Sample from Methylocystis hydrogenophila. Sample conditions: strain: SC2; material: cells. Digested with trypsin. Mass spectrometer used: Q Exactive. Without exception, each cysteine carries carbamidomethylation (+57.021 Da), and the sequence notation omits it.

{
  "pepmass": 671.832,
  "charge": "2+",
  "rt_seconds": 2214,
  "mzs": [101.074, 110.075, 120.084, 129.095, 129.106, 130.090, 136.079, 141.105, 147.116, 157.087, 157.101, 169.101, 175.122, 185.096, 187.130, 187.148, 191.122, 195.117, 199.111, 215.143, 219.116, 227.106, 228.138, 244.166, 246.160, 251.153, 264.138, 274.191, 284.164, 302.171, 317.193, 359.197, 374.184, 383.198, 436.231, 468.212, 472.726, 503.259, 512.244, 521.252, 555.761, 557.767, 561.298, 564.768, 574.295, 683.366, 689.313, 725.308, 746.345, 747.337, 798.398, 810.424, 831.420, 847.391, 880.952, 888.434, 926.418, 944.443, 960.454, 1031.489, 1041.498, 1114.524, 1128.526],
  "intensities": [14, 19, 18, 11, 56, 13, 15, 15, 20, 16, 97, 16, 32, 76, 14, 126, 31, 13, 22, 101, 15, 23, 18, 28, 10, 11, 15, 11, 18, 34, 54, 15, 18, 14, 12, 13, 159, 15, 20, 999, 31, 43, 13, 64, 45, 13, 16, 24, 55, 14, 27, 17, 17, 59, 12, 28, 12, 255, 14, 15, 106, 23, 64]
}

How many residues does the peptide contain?
It has 14 residues.

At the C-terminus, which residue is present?
Arginine [R].

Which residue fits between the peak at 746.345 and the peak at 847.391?
Gap: 101.046 | Match: threonine (T) | Residue mass: 101.048

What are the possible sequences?
TLSPPTGDAADAAR
Reliability: 99%
Not ruled out: none found

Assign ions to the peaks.
317.193 [y(3)]; 503.259 [y(5)]; 574.295 [y(6)]; 746.345 [y(8)]; 847.391 [y(9)]; 944.443 [y(10)]; 472.726 [y(10)++]; 1041.498 [y(11)]; 521.252 [y(11)++]; 1128.526 [y(12)]; 564.768 [y(12)++]; 302.171 [b(3)]; 512.244 [y(11)-H2O++]; 555.761 [y(12)-H2O++]; 284.164 [b(3)-H2O]; 468.212 [int. PPTGD]

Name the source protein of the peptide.
DNA topoisomerase 1 (topA, A0ABX6ELX5, Methylocystis rosea), residues 636 to 649.

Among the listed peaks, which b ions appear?
b3.

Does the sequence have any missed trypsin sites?
No site was missed.

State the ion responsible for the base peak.
That peak, m/z 521.252, is y(11)++: the last 11 residues (PPTGDAADAAR), charge 2+.